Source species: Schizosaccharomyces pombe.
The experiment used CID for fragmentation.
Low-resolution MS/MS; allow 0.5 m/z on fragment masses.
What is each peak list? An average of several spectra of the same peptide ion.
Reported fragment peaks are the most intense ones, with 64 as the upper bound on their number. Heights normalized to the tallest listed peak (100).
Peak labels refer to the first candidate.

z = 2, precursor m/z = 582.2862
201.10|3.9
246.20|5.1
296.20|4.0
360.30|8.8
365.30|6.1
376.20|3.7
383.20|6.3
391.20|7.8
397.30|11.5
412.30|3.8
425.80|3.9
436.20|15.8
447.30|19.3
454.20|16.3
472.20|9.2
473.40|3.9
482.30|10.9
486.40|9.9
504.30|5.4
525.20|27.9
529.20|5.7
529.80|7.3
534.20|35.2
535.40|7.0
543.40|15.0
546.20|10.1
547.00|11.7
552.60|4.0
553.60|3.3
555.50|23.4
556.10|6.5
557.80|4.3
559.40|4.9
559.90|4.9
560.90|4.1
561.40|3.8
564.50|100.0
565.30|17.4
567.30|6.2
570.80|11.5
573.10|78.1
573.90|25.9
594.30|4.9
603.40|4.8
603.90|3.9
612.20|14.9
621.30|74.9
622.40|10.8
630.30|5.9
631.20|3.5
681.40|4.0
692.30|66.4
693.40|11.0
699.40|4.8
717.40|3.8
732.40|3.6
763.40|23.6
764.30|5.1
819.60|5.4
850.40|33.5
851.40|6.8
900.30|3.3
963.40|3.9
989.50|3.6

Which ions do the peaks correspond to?
201.10	b2
246.20	y2
296.20	b3-H2O
360.30	y3
383.20	b4-H2O
425.80	y9++
447.30	y4
454.20	b5-H2O
472.20	b5
473.40	b5 M+1
482.30	y10++
525.20	b6-H2O
534.20	y5
543.40	b6
573.10	p-H2O++
621.30	y6
622.40	y6 M+1
630.30	b7
692.30	y7
693.40	y7 M+1
699.40	b8-H2O
717.40	b8
763.40	y8
764.30	y8 M+1
850.40	y9
851.40	y9 M+1
963.40	y10
989.50	b11

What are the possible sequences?
EALSAASSSNAR (prob. 99%)